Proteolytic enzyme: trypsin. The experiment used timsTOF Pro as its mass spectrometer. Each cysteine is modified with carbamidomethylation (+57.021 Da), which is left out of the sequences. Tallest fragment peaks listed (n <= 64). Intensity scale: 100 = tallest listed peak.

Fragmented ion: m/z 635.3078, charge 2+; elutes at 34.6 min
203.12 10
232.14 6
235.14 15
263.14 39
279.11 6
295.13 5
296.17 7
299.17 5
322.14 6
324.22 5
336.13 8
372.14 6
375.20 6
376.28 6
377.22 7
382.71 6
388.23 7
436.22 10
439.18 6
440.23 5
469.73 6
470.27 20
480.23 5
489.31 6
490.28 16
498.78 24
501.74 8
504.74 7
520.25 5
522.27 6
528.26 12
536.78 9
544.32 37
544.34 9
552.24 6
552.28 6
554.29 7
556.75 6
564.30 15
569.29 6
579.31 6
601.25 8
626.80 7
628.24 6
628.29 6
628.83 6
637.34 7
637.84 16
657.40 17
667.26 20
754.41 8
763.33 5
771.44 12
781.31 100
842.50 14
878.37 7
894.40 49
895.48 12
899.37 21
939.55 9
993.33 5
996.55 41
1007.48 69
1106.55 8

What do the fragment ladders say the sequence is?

With m/z 635.3078 and charge 2+, the precursor has a neutral mass of 1268.601 Da.

y series, C-terminal residue first, counted from water plus a proton (19.018):
y? 552.24: +533.22 = a gap that this step does not resolve
y? 667.26: +115.02 = D
y? 781.31: +114.05 = N
y? 894.40: +113.09 = L/I
y? 1007.48: +113.08 = L/I
y? 1106.55: +99.07 = V
Delta mass, final y ion to intact peptide (MH+): 163.06 = Y

b fragments, read from the N-terminus, starting with one proton (1.007):
b2 263.14: +262.13 = a gap that may be V + Y (this step gives no order)
b4 489.31: +226.17 = a gap consistent with L/I + L/I

From these steps alone: YVLLND[533.22]. Read L as L or I.

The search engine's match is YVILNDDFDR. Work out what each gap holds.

533.22 = DFDR (calculated 533.223)
The whole peptide comes to 1268.604 Da, against 1268.601 measured.

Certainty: very high, 99%
What each peak is: y4 (552.24), y5 (667.26), y6 (781.31), y7 (894.40), y8 (1007.48), y9 (1106.55), b2 (263.14), b4 (489.31), y7-17^2 (439.18), a2 (235.14), p-17^2 (626.80)